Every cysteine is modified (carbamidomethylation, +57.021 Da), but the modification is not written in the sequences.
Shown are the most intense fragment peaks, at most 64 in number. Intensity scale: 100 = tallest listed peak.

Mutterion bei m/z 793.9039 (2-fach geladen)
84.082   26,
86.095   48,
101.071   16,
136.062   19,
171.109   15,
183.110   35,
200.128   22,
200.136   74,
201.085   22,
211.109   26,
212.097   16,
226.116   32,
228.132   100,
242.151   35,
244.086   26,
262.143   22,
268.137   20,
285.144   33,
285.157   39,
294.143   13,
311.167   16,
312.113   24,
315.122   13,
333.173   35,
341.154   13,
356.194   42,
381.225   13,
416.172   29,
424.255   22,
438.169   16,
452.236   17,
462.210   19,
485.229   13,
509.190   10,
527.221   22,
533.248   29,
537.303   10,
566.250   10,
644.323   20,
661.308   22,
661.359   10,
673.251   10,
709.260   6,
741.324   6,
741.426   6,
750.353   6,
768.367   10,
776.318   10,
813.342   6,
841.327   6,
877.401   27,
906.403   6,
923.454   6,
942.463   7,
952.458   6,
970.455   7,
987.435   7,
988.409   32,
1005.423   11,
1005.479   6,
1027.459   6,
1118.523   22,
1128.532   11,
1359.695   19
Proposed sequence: NIGAILQTDQAEADK (confidence 0.99)
Elemental formula: C66H111N19O26 | Explained intensity: 48% | Bond coverage: 9 of 14 | From protein: Flotillin-like protein FloA (floA, P54466) | Position in protein: 230-244
Peak labels:
* 86.10 = imm(L/I)
* 101.07 = imm(Q)
* 200.14 = a2
* 201.09 = int AE
* 211.11 = b2-17
* 228.13 = b2
* 242.15 = int LQ
* 262.14 = y2
* 285.16 = b3
* 333.17 = y3
* 356.19 = b4
* 533.25 = y5
* 661.31 = y6
* 877.40 = y8
* 987.44 = y9-18
* 988.41 = y9-17
* 1118.52 = y10
* 1359.70 = y13

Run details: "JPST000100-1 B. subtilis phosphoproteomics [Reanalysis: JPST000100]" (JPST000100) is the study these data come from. Biological source: Bacillus subtilis. Sample details: extract: phosphopeptide enrichment. Digestion of the proteins employed trypsin. Instrument = TripleTOF 5600.